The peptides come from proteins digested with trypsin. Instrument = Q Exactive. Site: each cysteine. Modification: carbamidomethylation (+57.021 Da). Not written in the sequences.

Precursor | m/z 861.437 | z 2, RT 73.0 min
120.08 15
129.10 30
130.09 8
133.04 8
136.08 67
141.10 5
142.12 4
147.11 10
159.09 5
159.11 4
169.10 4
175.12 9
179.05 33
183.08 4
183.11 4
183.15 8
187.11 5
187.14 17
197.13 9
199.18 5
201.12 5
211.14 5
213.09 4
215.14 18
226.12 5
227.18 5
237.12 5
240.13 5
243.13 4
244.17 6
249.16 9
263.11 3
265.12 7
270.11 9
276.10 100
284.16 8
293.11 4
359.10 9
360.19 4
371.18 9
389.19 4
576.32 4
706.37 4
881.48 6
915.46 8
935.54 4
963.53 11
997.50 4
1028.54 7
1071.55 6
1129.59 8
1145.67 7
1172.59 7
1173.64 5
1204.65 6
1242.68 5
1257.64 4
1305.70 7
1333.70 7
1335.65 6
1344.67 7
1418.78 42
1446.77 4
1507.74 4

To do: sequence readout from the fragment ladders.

Converting the precursor at m/z 861.437 (2+) to neutral mass gives 1720.859 Da.

y ladder, starting at 19.018 for water plus a proton, read from the C-terminus:
y1 179.05: +160.03 = C(+57.02)
y2 276.10: +97.05 = P
y3 389.19: +113.09 = L/I
y? 915.46: +526.27 = an unread stretch
y? 1028.54: +113.08 = L/I
y? 1129.59: +101.05 = T
y? 1257.64: +128.05 = Q
y? 1344.67: +87.03 = S
y? 1507.74: +163.07 = Y
Final y -> MH+: 214.13 = possibly L/I + T

The b series is read from the N-terminus and starts from a proton (1.007):
b2 215.14: +214.13 = possibly L/I + T
b? 963.53: +748.39 = an unread stretch
b? 1333.70: +370.17 = an unread stretch
b? 1446.77: +113.07 = L/I
(MH+ - H2O) less the final b ion: 257.09 = possibly C(+57.02) + P, or E + Q

From b 963.53, y 915.46 and the neutral mass: 156.12 = R

These steps get as far as <214.13>YSQTLR<370.17>LPC, leaving the gaps open. Mass does not tell L from I, so L stands for either.

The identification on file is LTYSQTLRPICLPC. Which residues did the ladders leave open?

214.13: LT, 214.132 by calculation
370.17: PIC[Carbamidomethyl], 370.167 by calculation
Total: 1720.864 Da calculated, 1720.859 Da from the precursor.

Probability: 0.99
What each peak is:
* 133.04 = imm(C(cam))
* 136.08 = imm(Y)
* 179.05 = y1
* 183.15 = internal-PI-CO
* 187.14 = a2
* 197.13 = b2-H2O
* 211.14 = internal-PI
* 215.14 = b2
* 237.12 = internal-TY-CO
* 265.12 = internal-TY
* 276.10 = y2
* 360.19 = b3-H2O
* 371.18 = y3-H2O
* 389.19 = y3
* 915.46 = y7
* 935.54 = a8
* 963.53 = b8
* 1028.54 = y8
* 1129.59 = y9
* 1257.64 = y10
* 1305.70 = a11
* 1333.70 = b11
* 1344.67 = y11
* 1418.78 = a12
* 1446.77 = b12
* 1507.74 = y12